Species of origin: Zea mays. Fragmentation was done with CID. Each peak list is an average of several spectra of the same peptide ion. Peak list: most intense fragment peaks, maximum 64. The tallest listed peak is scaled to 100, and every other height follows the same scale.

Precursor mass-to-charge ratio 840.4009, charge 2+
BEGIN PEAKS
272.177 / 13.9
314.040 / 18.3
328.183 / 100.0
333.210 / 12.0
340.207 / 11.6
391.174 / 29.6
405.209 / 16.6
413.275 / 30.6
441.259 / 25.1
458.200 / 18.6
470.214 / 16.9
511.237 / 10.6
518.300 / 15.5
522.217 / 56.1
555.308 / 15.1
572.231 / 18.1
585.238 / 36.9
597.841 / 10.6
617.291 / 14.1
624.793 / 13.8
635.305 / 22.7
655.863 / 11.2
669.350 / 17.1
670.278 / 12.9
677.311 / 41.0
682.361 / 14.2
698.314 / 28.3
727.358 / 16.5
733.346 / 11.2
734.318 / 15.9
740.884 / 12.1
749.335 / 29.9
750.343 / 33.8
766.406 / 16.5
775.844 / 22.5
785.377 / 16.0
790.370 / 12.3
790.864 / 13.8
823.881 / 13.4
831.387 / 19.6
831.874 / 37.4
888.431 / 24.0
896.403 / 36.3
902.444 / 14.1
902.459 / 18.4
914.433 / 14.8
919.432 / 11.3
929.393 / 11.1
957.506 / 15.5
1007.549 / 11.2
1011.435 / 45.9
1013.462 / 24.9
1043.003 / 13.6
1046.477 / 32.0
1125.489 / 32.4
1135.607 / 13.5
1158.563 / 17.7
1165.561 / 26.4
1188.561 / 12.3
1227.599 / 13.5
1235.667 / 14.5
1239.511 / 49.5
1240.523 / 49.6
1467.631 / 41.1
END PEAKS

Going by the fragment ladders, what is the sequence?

The neutral mass is 1678.787 Da for the 2+ precursor at m/z 840.4009.

Stepping through the y ions from the C-terminus, beginning from water plus a proton (19.018):
y(n) 391.174: +372.156 = possibly W + W
y(n) 522.217: +131.043 = M
y(n) 635.305: +113.088 = L/I
y(n) 749.335: +114.030 = N
y(n) 896.403: +147.068 = F
y(n) 1011.435: +115.032 = D
y(n) 1125.489: +114.054 = N
y(n) 1467.631: +342.142 = a stretch of undetermined residues
MH+ - last y ion: 212.16 = tentatively L/I + V, order unknown

Reading the b ions from the N-terminus, with a proton (1.007) as the start:
b(n) 328.183: +327.176 = a stretch of undetermined residues
b(n) 441.259: +113.076 = L/I
b(n) 555.308: +114.049 = N
b(n) 669.350: +114.042 = N
b(n) 1158.563: +489.213 = a stretch of undetermined residues

Between the cleavages of b 328.183 and y 1467.631, by the precursor mass: 115.01 = D

Reading, N- to C-terminus: <gap 212.16>DLNNDFNLM<gap 372.156> (unresolved stretches are given as masses). Leu and Ile weigh the same, so both are written L.

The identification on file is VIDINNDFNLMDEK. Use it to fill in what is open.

The gap of 212.16 is VI, calculated 212.152.
The gap of 372.156 is DEK, calculated 372.164.
Its calculated mass is 1678.787 Da, and the precursor gives 1678.787.

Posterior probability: 0.99
Annotated peaks:
328.18,b(3)
522.22,y(4)
1240.52,y(10) isotope
1239.51,y(10)
1011.44,y(8)
1467.63,y(12)
831.87,parent-NH3^2
896.40,y(7)
1125.49,y(9)
413.28,a(4)
749.34,y(6)
391.17,y(3)
441.26,b(4)
635.31,y(5)
831.39,parent-H2O^2
1158.56,b(10)
669.35,b(6)
734.32,y(12)^2
555.31,b(5)
914.43,b(8)-NH3
617.29,y(5)-H2O
790.86,y(13)^2